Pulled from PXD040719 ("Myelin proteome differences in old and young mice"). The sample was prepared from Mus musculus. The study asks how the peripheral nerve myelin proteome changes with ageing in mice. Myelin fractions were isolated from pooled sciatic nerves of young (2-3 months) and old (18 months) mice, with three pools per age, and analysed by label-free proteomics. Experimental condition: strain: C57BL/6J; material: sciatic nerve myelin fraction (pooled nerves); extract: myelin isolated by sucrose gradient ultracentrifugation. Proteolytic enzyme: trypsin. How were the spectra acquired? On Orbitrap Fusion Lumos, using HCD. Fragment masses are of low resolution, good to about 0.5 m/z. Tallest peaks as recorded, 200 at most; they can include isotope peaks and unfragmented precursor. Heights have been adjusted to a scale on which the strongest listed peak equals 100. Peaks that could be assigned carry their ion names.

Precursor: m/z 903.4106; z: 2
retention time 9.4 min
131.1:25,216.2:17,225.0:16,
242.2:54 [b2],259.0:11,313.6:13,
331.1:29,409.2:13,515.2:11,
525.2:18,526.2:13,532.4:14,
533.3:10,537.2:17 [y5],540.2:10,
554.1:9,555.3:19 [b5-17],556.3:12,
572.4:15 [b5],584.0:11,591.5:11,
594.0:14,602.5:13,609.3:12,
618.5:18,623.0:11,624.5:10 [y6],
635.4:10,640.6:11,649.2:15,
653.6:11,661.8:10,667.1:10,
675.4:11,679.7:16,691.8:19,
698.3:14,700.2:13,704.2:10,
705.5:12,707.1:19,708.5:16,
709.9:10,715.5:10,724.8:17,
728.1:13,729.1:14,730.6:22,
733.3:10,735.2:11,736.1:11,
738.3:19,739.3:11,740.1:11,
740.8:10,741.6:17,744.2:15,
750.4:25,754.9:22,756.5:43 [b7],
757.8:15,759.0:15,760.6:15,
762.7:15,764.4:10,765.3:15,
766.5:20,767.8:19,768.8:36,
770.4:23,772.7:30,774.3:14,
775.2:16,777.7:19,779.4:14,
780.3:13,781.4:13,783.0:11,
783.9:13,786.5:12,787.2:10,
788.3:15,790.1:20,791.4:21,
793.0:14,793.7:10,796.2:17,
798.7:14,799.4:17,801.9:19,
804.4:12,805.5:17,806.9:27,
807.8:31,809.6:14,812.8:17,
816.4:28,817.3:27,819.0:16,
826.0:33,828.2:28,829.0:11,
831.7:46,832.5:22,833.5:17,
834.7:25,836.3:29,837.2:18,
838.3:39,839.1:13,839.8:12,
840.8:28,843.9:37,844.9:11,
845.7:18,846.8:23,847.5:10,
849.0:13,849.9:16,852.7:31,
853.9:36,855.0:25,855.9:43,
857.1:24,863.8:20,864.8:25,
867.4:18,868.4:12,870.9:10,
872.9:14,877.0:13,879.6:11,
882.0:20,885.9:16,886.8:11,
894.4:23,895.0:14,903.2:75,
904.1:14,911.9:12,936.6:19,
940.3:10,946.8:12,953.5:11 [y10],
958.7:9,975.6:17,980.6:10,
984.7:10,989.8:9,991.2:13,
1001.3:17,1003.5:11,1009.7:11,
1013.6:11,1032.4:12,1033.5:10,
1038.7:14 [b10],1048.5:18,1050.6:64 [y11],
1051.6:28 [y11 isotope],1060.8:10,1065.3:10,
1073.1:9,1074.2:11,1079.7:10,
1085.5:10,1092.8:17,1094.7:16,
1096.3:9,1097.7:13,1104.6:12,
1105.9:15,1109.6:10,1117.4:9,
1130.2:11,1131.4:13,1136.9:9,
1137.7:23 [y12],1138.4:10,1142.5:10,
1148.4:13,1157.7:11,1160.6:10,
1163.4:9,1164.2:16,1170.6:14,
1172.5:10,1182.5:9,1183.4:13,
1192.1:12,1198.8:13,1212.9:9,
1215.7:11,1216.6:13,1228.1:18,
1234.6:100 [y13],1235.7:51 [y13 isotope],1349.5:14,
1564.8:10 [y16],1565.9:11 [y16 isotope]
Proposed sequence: LQSQDPSPANGSSSESSK
Reliability: 99%
PTMs: none
Chemical formula: C71H116N22O33
Calculated monoisotopic mass: 1804.8075 Da
Error: -0.5 ppm
Taxon: Mus musculus
Measured neutral mass: 1804.807 Da
Order not shown by the fragments: L1-Q2, S3-D5, A9-N10, G11-S12, S14-K18